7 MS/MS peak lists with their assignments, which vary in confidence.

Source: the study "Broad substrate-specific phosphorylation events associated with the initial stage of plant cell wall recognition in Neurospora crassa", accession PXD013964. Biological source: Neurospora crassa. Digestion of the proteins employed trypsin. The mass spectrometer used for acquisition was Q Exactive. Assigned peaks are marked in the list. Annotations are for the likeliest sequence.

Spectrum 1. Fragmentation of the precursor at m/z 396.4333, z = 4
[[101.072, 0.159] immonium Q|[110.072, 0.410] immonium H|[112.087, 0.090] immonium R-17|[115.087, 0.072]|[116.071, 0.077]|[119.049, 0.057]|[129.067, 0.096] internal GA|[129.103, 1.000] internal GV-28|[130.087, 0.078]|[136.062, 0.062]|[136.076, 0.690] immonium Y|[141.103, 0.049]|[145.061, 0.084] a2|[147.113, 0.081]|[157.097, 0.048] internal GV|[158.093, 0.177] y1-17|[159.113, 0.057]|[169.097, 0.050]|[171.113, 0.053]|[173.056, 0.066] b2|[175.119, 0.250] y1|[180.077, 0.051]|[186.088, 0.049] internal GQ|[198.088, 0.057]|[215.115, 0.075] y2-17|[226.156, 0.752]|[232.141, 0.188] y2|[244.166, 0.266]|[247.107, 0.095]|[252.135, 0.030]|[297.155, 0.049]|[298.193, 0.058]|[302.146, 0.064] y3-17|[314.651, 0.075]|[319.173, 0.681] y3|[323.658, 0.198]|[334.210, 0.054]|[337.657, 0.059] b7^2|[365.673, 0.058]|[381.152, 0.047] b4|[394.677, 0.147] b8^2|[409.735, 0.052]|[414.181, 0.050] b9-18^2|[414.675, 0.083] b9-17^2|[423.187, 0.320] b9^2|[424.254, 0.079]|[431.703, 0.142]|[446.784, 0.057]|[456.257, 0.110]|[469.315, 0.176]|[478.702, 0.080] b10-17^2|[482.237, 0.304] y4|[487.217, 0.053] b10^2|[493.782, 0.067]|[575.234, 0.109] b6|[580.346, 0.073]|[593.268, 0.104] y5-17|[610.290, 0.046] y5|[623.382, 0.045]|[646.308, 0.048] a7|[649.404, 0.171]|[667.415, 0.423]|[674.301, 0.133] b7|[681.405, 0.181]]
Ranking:
  DGAHHGVNGQQYSGR	0.99
Protein's organism: Neurospora crassa; Neutral mass: 1581.704 Da; Order not fixed by the main ion series: D1-G2, A3-H4, H5-G6

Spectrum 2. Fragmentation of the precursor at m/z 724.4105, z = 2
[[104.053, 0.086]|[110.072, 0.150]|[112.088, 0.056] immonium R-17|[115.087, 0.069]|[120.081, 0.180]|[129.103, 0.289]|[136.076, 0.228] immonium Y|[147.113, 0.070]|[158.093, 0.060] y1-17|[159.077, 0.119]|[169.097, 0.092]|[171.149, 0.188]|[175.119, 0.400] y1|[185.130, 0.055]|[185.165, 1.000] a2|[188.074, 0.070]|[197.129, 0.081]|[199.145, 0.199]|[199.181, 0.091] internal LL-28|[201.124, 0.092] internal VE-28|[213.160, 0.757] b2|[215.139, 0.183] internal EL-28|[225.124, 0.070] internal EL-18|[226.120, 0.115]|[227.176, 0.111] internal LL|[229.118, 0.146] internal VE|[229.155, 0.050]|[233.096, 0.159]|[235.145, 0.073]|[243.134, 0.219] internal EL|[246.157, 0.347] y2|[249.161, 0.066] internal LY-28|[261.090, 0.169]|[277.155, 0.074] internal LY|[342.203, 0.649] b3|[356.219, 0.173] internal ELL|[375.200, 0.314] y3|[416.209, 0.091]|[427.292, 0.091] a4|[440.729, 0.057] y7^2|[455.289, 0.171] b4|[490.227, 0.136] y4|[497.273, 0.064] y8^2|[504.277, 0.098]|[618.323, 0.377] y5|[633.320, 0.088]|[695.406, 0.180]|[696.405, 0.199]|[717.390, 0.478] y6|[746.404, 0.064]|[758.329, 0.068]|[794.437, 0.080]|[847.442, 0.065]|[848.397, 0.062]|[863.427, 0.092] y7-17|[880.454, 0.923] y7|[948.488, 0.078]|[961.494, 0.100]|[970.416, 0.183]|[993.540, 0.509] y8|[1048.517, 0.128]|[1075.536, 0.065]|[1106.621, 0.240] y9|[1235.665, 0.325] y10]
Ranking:
  LVELLYVKDEAR	0.99
Protein's organism: Neurospora crassa; Neutral mass: 1446.806 Da; Order not fixed by the main ion series: L1-V2

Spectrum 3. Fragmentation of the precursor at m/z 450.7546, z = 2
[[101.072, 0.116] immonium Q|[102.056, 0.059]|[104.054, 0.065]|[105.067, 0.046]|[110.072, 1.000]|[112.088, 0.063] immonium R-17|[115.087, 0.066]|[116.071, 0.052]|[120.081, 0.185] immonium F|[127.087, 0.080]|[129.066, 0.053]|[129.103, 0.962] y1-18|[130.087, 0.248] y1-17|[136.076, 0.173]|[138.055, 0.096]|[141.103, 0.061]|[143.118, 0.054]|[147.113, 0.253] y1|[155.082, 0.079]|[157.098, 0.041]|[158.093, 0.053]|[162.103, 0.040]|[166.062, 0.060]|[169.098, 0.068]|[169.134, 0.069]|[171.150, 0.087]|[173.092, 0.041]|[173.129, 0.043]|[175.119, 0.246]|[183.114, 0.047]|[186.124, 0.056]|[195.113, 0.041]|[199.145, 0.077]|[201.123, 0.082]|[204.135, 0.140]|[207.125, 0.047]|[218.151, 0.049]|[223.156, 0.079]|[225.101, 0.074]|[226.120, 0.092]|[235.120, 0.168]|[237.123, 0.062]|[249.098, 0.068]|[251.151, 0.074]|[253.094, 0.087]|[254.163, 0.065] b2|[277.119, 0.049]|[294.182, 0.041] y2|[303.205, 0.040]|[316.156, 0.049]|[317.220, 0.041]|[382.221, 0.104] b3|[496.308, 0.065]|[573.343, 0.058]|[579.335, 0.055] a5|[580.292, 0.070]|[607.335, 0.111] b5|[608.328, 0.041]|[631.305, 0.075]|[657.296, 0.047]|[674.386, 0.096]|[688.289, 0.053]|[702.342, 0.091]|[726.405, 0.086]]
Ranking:
  RPQPQFK	0.90
Protein's organism: Neurospora crassa; Neutral mass: 899.495 Da; Order not fixed by the main ion series: R1-P2, P4-Q5

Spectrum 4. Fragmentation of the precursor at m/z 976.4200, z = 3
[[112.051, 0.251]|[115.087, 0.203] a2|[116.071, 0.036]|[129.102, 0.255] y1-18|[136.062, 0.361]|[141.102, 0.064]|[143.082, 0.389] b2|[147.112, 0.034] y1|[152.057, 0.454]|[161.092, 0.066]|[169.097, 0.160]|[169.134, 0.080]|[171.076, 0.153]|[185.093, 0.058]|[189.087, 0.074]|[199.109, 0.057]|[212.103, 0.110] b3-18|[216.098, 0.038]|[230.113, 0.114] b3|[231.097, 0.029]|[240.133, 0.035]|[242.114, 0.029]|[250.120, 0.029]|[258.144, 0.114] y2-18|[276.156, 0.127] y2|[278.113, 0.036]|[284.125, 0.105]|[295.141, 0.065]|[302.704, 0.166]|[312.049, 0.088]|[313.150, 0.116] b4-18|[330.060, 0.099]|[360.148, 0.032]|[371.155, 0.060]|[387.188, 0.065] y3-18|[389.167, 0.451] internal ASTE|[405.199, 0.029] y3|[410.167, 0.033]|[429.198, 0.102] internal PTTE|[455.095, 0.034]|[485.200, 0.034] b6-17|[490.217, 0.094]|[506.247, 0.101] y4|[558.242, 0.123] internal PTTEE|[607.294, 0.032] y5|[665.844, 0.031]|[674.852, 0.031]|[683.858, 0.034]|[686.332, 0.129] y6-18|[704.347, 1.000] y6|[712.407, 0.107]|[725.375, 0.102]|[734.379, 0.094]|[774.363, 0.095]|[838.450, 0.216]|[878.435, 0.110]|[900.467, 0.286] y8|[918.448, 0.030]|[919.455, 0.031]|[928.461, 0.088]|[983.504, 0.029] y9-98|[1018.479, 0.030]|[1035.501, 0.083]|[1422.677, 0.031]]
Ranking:
  AASTNGSDSSATLKASTES(ph)T(ph)PVPTTEEK	0.20
  AASTNGSDSSATLKAST(ph)EST(ph)PVPTTEEK	0.10
  AASTNGSDSSATLKAS(ph)TEST(ph)PVPTTEEK	0.10
  AASTNGS(ph)DSSATLKASTEST(ph)PVPTTEEK	0.10
  anything else	0.50
The site of the modification is ambiguous.
Neutral mass: 2926.238 Da

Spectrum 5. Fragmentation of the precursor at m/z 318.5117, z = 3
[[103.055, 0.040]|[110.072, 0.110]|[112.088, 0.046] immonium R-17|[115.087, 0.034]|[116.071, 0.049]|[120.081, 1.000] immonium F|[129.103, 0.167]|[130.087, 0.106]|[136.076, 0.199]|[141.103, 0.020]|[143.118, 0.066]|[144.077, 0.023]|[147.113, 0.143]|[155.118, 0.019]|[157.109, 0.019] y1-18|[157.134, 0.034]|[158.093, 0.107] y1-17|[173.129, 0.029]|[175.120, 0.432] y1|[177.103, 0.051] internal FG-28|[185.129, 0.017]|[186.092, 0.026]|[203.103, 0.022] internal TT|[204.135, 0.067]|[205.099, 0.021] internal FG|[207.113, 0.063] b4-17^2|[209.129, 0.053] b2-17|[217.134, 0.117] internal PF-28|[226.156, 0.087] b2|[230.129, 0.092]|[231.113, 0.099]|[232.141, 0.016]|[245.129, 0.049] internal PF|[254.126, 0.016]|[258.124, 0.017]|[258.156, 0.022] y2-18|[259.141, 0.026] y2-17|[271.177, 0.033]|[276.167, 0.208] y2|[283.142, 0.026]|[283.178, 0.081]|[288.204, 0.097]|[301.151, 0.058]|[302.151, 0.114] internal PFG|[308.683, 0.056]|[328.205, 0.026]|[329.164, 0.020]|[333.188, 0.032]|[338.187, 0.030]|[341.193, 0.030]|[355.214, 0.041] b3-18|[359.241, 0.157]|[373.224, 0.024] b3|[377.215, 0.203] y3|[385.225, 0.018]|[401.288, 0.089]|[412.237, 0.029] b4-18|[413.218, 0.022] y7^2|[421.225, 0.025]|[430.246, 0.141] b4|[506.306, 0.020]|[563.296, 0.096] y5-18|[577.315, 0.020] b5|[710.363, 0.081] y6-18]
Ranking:
  KPFGFTTR	0.99
Protein's organism: Neurospora crassa; Neutral mass: 952.513 Da; Order not fixed by the main ion series: none

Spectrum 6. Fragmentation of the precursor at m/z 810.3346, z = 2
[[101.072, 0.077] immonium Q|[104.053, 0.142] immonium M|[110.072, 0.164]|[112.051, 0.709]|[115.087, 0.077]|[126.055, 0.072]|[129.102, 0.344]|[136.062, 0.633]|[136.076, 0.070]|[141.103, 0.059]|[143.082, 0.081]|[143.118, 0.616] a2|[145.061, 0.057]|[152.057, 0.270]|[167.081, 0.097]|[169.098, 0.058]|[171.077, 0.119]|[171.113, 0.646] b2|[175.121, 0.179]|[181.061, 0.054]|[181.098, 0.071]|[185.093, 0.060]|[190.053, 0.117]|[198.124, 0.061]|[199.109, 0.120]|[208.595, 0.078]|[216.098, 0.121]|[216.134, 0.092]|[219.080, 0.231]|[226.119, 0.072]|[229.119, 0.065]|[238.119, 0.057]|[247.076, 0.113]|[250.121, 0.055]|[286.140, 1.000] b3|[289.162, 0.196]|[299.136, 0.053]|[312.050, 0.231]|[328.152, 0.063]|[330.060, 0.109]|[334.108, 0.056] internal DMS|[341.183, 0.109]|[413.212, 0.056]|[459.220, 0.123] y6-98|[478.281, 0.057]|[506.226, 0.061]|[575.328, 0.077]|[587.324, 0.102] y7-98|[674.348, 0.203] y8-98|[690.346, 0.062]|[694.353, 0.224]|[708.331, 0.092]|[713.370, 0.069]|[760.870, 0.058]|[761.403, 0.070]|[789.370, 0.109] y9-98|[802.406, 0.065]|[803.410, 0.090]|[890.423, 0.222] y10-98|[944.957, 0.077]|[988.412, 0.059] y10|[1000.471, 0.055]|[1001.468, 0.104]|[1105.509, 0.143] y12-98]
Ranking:
  GLDMSQTDSKAS(ph)GSGV	0.50
  GLDMSQTDSKASGS(ph)GV	0.45
  GLDMSQTDS(ph)KASGSGV	0.05
The site of the modification is ambiguous.
Protein's organism: Neurospora crassa; Neutral mass: 1618.655 Da

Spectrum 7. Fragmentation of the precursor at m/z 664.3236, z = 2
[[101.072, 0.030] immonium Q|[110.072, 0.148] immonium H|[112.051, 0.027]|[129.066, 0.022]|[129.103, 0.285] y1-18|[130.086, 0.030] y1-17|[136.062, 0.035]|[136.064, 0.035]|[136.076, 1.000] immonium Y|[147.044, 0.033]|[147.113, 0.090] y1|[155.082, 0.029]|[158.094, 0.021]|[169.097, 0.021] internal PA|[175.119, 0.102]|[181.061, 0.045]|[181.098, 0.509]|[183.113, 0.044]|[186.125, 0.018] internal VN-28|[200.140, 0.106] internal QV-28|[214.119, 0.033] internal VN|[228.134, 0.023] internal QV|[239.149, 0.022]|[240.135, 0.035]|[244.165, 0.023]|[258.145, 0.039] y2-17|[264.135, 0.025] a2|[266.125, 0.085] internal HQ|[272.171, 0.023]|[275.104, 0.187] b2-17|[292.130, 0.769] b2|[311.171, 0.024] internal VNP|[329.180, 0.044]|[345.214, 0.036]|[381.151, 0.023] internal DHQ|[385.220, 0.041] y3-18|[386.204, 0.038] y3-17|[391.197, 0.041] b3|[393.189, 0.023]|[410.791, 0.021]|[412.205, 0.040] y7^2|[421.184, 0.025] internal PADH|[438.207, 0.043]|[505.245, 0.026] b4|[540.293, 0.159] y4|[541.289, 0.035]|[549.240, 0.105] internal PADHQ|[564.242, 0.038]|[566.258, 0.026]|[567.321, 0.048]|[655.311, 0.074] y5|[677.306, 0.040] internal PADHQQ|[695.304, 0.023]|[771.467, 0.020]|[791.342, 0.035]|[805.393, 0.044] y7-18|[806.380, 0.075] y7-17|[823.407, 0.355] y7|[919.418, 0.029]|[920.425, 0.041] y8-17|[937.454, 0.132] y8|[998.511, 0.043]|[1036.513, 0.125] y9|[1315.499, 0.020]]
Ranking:
  YQVNPADHQQK	0.99
Protein's organism: Neurospora crassa; Neutral mass: 1326.633 Da; Order not fixed by the main ion series: Y1-Q2, P5-A6, H8-Q10